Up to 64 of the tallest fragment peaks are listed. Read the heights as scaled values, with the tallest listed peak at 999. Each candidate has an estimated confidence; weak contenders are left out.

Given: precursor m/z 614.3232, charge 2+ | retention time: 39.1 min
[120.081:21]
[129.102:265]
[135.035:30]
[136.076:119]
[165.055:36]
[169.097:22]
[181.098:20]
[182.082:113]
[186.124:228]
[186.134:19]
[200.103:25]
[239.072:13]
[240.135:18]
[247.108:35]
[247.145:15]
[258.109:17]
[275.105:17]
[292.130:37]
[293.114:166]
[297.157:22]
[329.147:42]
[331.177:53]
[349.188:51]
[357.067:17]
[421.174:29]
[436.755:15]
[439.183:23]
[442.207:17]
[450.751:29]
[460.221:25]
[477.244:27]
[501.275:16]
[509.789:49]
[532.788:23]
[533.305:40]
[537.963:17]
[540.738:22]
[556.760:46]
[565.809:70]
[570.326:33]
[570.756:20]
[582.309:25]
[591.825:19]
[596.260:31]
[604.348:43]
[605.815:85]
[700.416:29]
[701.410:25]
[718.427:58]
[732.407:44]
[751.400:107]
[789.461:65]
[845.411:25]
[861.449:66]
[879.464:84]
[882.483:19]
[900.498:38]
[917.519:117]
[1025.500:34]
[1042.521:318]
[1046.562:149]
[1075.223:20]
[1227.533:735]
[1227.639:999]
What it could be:
1) GKYQKLAQEY (firm, 99%)
PTMs: none; Chemical formula: C56H86N14O17; Error: +1.9 ppm; Explained intensity: 63%; Bond coverage: 7 of 9; Observed mass: 1226.632 Da; Residues the ladder does not order: G1-K2, K5-L6
Assignments:
y1+	182.082
y3+	439.183
y6+	751.400
y7+	879.464
y8+	1042.521
b2+	186.124
b3+	349.188
b4+	477.244
b6+	718.427
b7+	789.461
b8+	917.519
b9+	1046.562
y2-H2O+	293.114
y3-H2O+	421.174
y7-H2O+	861.449
y8-NH3+	1025.500
b2-NH3+	169.097
b3-H2O+	331.177
b4-NH3+	460.221
b6-H2O+	700.416
b8-NH3+	900.498
b8-NH3++	450.751
p-NH3++	605.815
p+	1227.639
internal AQ	200.103
internal QE	258.109
internal YQ	292.130
internal AQE	329.147
internal YQKL	533.305
imm. Y	136.076

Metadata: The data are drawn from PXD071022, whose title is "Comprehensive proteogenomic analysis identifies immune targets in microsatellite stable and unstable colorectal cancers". Source organism: Homo sapiens. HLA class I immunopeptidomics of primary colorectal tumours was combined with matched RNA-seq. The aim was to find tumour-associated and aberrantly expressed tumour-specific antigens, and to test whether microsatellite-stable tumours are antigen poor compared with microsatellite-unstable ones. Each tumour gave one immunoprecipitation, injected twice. Recorded for this sample: material: primary tumor tissue (colon); clinical group: colorectal adenocarcinoma; extract: HLA class I peptides (W6/32 immunoprecipitation). Peptides analyzed as is, no protease digest. Instrument = Orbitrap Ascend.